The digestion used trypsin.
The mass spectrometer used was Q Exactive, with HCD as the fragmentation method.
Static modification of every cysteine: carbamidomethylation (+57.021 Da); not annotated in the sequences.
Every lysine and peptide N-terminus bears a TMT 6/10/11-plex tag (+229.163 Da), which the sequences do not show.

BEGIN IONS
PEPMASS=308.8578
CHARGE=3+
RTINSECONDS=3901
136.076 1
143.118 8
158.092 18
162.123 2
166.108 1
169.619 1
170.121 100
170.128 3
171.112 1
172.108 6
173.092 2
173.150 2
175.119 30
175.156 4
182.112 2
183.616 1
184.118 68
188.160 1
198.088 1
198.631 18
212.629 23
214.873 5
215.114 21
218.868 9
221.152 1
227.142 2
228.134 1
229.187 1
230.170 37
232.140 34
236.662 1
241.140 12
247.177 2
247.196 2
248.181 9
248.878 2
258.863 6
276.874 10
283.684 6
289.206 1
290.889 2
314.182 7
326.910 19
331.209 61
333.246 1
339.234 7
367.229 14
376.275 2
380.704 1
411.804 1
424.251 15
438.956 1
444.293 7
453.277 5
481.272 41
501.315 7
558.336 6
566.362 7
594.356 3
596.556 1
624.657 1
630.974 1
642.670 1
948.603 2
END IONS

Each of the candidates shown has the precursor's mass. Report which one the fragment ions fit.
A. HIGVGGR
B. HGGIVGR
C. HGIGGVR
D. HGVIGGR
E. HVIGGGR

Candidate B: HGGIVGR. Ion matches (b and y): 5 for A, 14 for B, 10 for C, 8 for D and 5 for E.

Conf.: high
Ions assigned: 175.12 y1, 232.14 y2, 331.21 y3, 166.11 y3^2, 444.29 y4, 501.32 y5, 558.34 y6, 367.23 b1, 184.12 b1^2, 424.25 b2, 212.63 b2^2, 481.27 b3, 241.14 b3^2, 594.36 b4, 158.09 y1-17, 215.11 y2-17, 314.18 y3-17, 339.23 a1, 453.28 a3, 566.36 a4, 143.12 internal-GI-28, 171.11 internal-GI, 228.13 internal-GGI, 230.17 intact tag